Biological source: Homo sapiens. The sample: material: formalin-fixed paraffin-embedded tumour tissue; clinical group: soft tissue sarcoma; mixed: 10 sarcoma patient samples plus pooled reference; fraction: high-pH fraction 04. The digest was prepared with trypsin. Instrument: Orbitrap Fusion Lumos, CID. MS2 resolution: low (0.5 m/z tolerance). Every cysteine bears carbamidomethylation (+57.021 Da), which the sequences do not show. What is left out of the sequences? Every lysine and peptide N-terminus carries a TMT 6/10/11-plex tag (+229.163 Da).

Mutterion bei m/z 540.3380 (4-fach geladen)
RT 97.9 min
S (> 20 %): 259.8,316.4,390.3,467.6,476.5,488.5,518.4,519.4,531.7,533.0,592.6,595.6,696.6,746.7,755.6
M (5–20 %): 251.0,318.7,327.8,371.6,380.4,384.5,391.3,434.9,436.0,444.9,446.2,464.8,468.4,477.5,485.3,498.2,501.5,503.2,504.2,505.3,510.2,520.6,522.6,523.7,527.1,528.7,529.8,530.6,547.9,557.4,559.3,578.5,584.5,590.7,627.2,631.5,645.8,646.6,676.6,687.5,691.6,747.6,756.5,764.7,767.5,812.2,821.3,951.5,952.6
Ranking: no confident match